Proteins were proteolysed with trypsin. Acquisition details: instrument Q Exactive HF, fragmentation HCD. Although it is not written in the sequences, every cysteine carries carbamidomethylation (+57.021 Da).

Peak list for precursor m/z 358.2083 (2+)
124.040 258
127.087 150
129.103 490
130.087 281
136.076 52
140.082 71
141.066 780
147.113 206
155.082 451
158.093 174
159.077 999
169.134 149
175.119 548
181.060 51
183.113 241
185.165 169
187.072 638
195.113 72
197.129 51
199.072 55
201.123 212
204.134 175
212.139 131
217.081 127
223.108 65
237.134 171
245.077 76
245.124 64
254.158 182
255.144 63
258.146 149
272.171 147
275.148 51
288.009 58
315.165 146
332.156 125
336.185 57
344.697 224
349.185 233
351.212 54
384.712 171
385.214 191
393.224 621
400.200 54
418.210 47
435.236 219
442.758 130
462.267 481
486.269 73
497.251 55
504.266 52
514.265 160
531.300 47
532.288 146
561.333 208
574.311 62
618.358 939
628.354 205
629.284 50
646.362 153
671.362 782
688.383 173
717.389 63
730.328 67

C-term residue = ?
R, that is, arginine.

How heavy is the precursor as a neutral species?
Take the m/z, subtract 1.00728, multiply what remains by 2, and you get 714.402 Da.

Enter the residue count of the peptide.
7 residues in total.

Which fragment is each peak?
175.119 -> y1 +R; 349.185 -> y3 +SS; 462.267 -> y4 +L; 561.333 -> y5 +V; 618.358 -> y6 +G; 155.082 -> b2 +PG; 158.093 -> y1-NH3; 245.124 -> y2-NH3; 332.156 -> y3-NH3; 127.087 -> a2

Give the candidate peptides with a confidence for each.
PGVLSSR (0.98)

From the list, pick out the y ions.
y1, y3, y4, y5 and y6.